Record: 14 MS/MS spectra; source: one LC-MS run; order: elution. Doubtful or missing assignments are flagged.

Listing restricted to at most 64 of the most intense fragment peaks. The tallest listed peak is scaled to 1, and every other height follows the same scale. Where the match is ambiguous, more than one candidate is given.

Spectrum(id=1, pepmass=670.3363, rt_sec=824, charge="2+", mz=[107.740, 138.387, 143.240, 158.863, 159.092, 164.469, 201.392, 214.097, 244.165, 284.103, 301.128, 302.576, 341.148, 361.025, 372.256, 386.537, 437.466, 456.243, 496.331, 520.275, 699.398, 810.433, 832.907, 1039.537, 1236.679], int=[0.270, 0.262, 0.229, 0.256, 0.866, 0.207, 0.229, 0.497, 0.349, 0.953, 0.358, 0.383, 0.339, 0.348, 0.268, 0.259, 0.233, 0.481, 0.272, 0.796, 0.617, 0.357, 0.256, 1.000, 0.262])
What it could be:
1. WNPDQPTEKPK (0.90)
Calculated monoisotopic mass: 1338.6568 Da; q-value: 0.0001
Matched peaks: 1039.537 -> y9, 284.103 -> b2-NH3, 159.092 -> Imm-W, 520.275 -> y9 2+, 699.398 -> y6, 456.243 -> internal-PTEK, 301.128 -> b2, 810.433 -> y7-NH3, 244.165 -> y2, 372.256 -> y3

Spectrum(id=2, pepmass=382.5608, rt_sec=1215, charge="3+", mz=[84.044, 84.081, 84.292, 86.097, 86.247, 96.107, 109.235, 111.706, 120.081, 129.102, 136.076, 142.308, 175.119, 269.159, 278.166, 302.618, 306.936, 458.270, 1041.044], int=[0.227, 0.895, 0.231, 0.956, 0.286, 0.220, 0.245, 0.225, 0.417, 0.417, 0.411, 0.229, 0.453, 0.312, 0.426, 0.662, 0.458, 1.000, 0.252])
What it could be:
1. KIVYSPPVSR (0.90)
Calculated monoisotopic mass: 1144.6604 Da; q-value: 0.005
Matched peaks: 458.270 -> y4, 86.097 -> Imm-L/I, 84.081 -> Imm-K-NH3, 175.119 -> y1, 278.166 -> y5 2+, 136.076 -> Imm-Y, 269.159 -> y5-H2O 2+

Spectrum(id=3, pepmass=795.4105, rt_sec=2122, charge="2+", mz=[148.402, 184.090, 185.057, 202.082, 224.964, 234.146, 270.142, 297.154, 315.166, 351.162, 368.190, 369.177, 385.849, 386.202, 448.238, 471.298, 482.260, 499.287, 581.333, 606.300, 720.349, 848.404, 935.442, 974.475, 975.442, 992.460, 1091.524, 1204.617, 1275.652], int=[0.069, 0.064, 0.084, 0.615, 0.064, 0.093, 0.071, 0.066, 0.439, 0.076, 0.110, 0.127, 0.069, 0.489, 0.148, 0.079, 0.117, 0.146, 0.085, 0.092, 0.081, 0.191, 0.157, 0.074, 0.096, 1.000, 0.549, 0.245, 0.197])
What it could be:
1. SNIALVGSGANSADVSK (0.99)
Calculated monoisotopic mass: 1588.8057 Da; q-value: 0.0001
Matched peaks: 992.460 -> y11, 202.082 -> b2, 1091.524 -> y12, 386.202 -> b4, 315.166 -> b3, 1204.617 -> y13, 1275.652 -> y14, 848.404 -> y9, 935.442 -> y10, 448.238 -> y4, 499.287 -> b5, 369.177 -> b4-NH3, 482.260 -> b5-NH3, 368.190 -> b4-H2O, 975.442 -> y11-NH3, 234.146 -> y2, 606.300 -> y6, 581.333 -> b6-NH3, 185.057 -> b2-NH3, 720.349 -> y7, 297.154 -> b3-H2O

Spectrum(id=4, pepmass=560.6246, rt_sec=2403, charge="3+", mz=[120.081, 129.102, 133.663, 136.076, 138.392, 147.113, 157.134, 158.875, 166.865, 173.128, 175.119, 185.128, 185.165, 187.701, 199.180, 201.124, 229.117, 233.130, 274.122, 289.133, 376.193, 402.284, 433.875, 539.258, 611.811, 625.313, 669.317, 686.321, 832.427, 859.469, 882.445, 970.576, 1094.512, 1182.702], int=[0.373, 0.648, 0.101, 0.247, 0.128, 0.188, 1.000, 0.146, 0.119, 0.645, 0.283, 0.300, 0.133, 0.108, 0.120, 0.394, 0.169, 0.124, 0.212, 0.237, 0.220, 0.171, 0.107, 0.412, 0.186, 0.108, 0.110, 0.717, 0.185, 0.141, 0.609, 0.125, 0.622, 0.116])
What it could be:
1. AIIC(+57.02)KPDPVFYSNR (0.99)
Calculated monoisotopic mass: 1678.8501 Da; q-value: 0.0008
Matched peaks: 157.134 -> a2, 686.321 -> y5, 1094.512 -> y9, 882.445 -> y7, 539.258 -> y4, 120.081 -> Imm-F, 185.128 -> b2, 175.119 -> y1, 136.076 -> Imm-Y, 289.133 -> internal-C(+57.02)K, 376.193 -> y3, 274.122 -> internal-IC(+57.02), 611.811 -> y10 2+

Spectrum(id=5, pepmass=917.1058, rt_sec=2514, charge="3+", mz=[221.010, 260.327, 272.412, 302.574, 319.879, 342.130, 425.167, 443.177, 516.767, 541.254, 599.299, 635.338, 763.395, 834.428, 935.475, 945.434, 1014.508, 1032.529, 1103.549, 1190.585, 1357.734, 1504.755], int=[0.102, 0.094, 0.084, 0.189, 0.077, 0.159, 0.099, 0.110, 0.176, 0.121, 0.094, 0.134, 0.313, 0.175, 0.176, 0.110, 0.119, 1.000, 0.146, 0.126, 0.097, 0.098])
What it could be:
1. TVDSGVESGIAPEDTTSAPTAGATGASATK (0.90)
Calculated monoisotopic mass: 2748.2937 Da; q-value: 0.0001
Matched peaks: 1032.529 -> y12, 763.395 -> y9, 516.767 -> y12 2+, 935.475 -> y11, 834.428 -> y10, 342.130 -> internal-PED, 1103.549 -> y13, 635.338 -> y7, 1190.585 -> y14, 541.254 -> b6-H2O, 1014.508 -> y12-H2O, 945.434 -> b10, 443.177 -> internal-PEDT

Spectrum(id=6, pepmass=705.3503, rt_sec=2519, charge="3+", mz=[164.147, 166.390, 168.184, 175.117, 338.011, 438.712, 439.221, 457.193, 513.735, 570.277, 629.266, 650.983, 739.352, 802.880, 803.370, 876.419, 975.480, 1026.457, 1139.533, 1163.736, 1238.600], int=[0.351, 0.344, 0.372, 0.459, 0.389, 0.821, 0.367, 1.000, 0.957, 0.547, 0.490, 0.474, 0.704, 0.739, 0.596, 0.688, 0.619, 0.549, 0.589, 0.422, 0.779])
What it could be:
1. HDYRPEDLIVHGGDYVTK (0.90)
Calculated monoisotopic mass: 2113.0229 Da; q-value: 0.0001
Matched peaks: 457.193 -> b7 2+, 513.735 -> b8 2+, 438.712 -> y8 2+, 1238.600 -> b10, 802.880 -> b14 2+, 739.352 -> y7, 876.419 -> y8, 975.480 -> y9, 1139.533 -> b9, 1026.457 -> b8, 570.277 -> b9 2+

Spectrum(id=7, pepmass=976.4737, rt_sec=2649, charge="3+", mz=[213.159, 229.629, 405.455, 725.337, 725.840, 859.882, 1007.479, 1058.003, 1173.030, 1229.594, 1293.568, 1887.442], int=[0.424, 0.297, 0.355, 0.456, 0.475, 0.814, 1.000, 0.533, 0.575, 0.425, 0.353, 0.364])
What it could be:
1. VLEQLDDTPVVPGDSPHEYDRTSTTR (0.90)
Calculated monoisotopic mass: 2926.3945 Da; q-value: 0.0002
Matched peaks: 1007.479 -> y18 2+, 859.882 -> y15 2+, 1173.030 -> y21 2+, 1058.003 -> y19 2+, 725.840 -> y12 2+ 13C, 725.337 -> y12 2+, 213.159 -> b2

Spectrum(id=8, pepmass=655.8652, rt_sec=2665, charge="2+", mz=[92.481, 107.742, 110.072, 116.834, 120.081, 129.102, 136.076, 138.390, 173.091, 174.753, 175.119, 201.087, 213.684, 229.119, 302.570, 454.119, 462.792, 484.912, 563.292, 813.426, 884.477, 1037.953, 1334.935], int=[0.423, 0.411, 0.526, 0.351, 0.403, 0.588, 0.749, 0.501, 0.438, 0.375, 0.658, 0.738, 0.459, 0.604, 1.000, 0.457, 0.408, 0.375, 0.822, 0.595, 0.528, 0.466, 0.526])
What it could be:
1. VEVVAHIPFSGR (0.90)
Calculated monoisotopic mass: 1309.7143 Da; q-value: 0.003
Matched peaks: 563.292 -> y5, 175.119 -> y1, 229.119 -> b2, 813.426 -> y7, 884.477 -> y8, 110.072 -> Imm-H, 120.081 -> Imm-F

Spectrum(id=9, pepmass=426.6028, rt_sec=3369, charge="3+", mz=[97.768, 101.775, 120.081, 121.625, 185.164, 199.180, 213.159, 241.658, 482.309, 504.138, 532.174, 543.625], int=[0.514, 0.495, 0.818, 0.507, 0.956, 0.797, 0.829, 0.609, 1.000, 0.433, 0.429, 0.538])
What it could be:
1. LVIIAANTPPLR (0.60)
2. another sequence or form (0.40)
Matched peaks: 482.309 -> y4, 185.164 -> a2, 213.159 -> b2, 241.658 -> y4 2+

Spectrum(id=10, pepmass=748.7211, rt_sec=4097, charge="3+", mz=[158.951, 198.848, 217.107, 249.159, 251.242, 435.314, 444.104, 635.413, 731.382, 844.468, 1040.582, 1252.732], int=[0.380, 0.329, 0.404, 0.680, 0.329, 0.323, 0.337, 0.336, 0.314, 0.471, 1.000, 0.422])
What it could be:
1. YLNPC(+57.02)TDGAVLPVLHLNGYK (0.60)
2. another sequence or form (0.40)
Matched peaks: 1040.582 -> y9, 249.159 -> a2, 844.468 -> y7, 1252.732 -> y11, 731.382 -> y6

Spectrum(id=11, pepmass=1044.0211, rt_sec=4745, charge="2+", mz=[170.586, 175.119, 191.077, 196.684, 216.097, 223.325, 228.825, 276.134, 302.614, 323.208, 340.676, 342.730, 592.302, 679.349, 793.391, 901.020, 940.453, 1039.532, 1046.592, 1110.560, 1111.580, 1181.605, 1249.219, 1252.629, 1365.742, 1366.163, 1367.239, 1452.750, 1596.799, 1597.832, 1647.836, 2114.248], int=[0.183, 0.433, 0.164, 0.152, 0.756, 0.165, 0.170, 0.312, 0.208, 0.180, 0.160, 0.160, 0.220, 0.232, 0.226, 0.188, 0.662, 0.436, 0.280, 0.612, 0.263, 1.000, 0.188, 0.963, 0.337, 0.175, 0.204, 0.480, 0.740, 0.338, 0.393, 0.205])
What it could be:
1. SQFQGSSLAAAVFNSGGGFVR (0.99)
Calculated monoisotopic mass: 2086.0232 Da; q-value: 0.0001
Matched peaks: 1181.605 -> y12, 1252.629 -> y13, 216.097 -> b2, 1596.799 -> y17, 940.453 -> y9, 1110.560 -> y11, 1452.750 -> y15, 1039.532 -> y10, 175.119 -> y1, 1365.742 -> y14, 276.134 -> internal-QF, 679.349 -> y7, 793.391 -> y8

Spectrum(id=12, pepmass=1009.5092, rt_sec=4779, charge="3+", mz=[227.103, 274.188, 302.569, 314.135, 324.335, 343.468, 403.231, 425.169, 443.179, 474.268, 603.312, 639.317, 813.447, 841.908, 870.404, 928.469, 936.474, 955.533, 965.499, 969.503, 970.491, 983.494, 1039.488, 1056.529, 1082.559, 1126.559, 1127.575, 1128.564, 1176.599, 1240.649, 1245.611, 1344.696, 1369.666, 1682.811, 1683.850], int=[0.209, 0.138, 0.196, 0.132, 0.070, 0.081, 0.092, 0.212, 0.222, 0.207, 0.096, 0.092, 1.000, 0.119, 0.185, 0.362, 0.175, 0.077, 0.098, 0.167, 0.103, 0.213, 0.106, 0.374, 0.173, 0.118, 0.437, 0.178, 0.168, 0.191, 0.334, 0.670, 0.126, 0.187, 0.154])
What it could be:
1. EVSFNVHGIVYVPESELAQDPLEAEVR (0.99)
Calculated monoisotopic mass: 3025.5033 Da; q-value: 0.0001
Matched peaks: 813.447 -> y7, 1344.696 -> b12, 1127.575 -> y10, 1056.529 -> y9, 928.469 -> y8, 1245.611 -> b11, 443.179 -> internal-PESE, 983.494 -> b9, 227.103 -> internal-PE, 474.268 -> y4, 1240.649 -> y11, 1682.811 -> y15, 870.404 -> b8, 1082.559 -> b10, 274.188 -> y2, 314.135 -> internal-PES, 841.908 -> y15 2+, 1039.488 -> y9-NH3, 965.499 -> b9-H2O, 603.312 -> y5, 403.231 -> y3

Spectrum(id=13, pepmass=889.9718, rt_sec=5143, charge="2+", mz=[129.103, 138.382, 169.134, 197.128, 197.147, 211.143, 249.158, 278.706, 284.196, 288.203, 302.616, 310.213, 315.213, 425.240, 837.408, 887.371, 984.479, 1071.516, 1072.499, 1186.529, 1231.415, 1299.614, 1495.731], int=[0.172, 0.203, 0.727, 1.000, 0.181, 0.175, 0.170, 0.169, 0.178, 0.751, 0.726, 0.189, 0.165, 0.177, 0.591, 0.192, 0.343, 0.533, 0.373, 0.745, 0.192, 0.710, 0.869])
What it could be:
1. GLIPVIDSFGFETDLR (0.90)
Calculated monoisotopic mass: 1777.9251 Da; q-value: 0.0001
Matched peaks: 197.128 -> internal-PV, 1495.731 -> y13, 288.203 -> y2, 1186.529 -> y10, 169.134 -> internal-PV-CO, 1299.614 -> y11, 837.408 -> y7, 1071.516 -> y9, 984.479 -> y8, 310.213 -> internal-IPV, 284.196 -> b3, 425.240 -> internal-PVID, 211.143 -> internal-IP

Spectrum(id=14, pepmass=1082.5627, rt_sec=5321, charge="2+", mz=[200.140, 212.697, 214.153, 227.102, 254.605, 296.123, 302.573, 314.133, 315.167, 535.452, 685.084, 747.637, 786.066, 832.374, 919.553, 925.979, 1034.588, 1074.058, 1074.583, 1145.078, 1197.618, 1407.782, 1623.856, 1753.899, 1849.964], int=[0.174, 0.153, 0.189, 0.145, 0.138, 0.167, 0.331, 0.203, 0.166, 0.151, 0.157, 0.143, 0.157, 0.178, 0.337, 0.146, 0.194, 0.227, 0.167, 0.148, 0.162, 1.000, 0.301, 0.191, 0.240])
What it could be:
1. QVSPESEPIYDLILELYR (0.90)
Calculated monoisotopic mass: 2163.1100 Da; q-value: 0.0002
Matched peaks: 1407.782 -> y11, 919.553 -> y7, 1623.856 -> y13, 1849.964 -> y15, 1074.058 -> p-NH3 2+, 314.133 -> internal-SPE, 1034.588 -> y8, 200.140 -> a2, 296.123 -> internal-SPE-H2O, 315.167 -> b3, 227.102 -> internal-PE

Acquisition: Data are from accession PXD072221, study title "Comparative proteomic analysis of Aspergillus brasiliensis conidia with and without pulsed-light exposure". The sample derives from Aspergillus brasiliensis CBS 101740. Sample details: strain: CBS 101740; material: conidia; treatment: pulsed light; dose: 1.24 J/cm2. Cleaved with trypsin. The instrument in this experiment was Q Exactive HF.